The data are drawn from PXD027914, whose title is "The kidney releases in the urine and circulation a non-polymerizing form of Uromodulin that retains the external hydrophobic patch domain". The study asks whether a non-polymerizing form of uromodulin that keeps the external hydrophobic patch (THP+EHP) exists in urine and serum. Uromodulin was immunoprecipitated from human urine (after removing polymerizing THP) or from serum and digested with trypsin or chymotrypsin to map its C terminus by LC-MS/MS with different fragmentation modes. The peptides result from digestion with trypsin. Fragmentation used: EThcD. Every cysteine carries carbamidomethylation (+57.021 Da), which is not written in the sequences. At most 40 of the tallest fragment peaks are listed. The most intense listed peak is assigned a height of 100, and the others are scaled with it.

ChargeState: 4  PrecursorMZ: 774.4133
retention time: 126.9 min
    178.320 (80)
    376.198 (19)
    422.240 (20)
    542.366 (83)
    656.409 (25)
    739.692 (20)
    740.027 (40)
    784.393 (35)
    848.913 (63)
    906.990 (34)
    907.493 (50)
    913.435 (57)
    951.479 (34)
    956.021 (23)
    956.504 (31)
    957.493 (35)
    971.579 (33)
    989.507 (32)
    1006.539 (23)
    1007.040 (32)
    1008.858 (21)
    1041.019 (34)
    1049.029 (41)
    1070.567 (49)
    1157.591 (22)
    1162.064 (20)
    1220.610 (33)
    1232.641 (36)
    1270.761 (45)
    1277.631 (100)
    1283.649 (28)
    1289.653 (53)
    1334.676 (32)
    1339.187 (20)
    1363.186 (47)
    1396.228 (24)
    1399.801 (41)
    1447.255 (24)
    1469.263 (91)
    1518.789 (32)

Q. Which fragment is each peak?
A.
422.240	y7++
542.366	c5
656.409	c6
784.393	z14++
848.913	z15++
906.990	c15++
907.493	c15++ iso1
913.435	z16++
951.479	z25+++
956.504	z8
989.507	b18-NH3++
1006.539	c18++
1007.040	c18++ iso1
1041.019	z18++
1049.029	y18++
1070.567	c19++
1157.591	y10
1220.610	z21++
1270.761	c11
1277.631	z22++
1283.649	z12
1289.653	c23++
1339.187	c24++
1399.801	c12
1469.263	c26++

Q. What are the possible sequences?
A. LLQGLNVPYRVEEFHAAGQEPPDVLFR [90%]